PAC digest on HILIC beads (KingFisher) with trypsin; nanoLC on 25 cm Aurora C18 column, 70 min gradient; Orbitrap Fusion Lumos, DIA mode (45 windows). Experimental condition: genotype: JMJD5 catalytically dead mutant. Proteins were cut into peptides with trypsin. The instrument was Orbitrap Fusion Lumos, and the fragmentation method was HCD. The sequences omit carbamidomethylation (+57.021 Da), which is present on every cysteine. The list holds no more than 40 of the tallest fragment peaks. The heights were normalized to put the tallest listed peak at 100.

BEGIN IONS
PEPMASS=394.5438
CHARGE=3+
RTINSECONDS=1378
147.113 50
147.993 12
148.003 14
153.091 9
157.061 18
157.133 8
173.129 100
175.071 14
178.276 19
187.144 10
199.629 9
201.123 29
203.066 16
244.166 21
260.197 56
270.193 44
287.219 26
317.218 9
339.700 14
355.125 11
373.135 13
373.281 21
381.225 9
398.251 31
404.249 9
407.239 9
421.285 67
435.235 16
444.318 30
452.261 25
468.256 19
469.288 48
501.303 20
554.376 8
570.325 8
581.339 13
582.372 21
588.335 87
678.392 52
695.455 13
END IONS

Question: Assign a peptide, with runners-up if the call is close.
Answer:
* SDSTIPLSHPK: 99%

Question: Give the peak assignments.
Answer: 147.11: y1, 175.07: a2, 203.07: b2, 244.17: y2, 339.70: y6 2+, 373.14: b4-H2O, 381.23: y3, 435.24: int(PLSH), 468.26: y4, 581.34: y5, 678.39: y6

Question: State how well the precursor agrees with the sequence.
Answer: m/z calculated: 394.5435. Resulting error: +0.6 ppm.